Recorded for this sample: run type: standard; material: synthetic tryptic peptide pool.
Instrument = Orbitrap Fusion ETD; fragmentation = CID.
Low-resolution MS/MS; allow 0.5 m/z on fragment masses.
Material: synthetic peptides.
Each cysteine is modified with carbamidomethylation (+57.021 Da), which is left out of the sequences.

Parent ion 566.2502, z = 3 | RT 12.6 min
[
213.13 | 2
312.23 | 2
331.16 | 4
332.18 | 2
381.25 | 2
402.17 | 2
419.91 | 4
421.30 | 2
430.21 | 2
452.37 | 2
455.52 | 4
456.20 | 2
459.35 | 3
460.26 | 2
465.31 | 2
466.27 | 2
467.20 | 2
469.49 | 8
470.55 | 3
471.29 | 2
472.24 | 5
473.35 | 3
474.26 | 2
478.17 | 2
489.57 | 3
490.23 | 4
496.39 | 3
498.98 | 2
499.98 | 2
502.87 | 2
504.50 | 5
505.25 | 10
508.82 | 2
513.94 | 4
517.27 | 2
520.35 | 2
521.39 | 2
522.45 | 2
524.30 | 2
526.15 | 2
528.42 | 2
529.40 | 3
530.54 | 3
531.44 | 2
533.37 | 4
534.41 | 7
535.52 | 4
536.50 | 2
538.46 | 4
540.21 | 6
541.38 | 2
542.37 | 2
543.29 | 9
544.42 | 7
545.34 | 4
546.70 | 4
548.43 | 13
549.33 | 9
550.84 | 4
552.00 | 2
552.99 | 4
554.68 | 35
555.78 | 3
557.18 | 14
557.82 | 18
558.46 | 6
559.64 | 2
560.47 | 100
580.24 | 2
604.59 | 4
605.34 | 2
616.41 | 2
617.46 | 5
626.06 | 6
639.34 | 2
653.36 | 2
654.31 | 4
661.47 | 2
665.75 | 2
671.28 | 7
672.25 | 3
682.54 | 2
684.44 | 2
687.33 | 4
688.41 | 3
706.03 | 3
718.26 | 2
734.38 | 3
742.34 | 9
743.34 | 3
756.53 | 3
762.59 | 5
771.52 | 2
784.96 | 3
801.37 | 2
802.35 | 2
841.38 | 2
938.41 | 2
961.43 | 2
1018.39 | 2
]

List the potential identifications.
QGTCQGSHVAQACVGH [99%]

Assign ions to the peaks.
parent-H2O^3+: 560.47
b5-H2O: 557.18
y5: 543.29
y7: 742.34
y6: 671.28
y4: 472.24
y7 M+1: 743.34
y6 M+1: 672.25
y8: 841.38

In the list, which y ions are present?
y4, y5, y6, y7 and y8.

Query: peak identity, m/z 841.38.
m/z 841.38 = y8; the last 8 residues (VAQACVGH), charge 1+.

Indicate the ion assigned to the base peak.
The peak at m/z 560.47 comes from parent-H2O^3+, that is, the whole peptide after loss of water.